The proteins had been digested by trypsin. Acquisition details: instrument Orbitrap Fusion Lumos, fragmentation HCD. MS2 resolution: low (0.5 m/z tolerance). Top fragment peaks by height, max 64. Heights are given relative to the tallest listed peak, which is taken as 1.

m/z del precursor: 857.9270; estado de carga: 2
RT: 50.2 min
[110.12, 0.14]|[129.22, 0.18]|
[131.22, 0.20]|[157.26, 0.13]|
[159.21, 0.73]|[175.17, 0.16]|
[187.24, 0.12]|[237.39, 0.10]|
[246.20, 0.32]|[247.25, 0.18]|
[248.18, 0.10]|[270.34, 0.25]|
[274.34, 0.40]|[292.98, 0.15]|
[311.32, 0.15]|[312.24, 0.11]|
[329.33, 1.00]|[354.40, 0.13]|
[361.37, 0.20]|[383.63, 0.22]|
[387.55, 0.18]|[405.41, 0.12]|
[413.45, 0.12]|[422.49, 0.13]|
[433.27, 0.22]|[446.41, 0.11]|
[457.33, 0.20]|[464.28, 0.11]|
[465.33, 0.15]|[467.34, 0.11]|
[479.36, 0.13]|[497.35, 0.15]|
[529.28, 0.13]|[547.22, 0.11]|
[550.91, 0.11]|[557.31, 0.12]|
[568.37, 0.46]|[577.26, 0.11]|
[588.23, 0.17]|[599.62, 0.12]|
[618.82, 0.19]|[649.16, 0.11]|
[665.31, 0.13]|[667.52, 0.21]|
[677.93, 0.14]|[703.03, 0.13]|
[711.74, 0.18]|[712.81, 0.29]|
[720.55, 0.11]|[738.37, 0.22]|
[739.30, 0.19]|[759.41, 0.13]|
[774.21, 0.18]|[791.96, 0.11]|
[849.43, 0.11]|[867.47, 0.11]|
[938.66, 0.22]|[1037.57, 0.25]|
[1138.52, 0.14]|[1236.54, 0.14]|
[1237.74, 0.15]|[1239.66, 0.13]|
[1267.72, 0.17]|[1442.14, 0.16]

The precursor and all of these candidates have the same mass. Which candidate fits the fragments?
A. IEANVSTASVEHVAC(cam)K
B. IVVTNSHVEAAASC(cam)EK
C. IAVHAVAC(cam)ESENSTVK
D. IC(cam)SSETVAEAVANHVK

Choice D, IC(cam)SSETVAEAVANHVK. Matched fragment ions of the b and y series: 2 for A, 6 for B, 1 for C and 16 for D.

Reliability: very high, 99%
What each peak is: 110.12 H immonium | 129.22 y1-H2O | 246.20 y2 or a2 | 274.34 b2 | 361.37 b3 | 479.36 y4-H2O | 497.35 y4 | 568.37 y5 | 577.26 b5 | 667.52 y6 | 677.93 y13^2 | 720.55 y7-H2O | 738.37 y7 | 759.41 b7-H2O | 867.47 y8 | 938.66 y9 | 1037.57 y10 | 1138.52 y11 | 1267.72 y12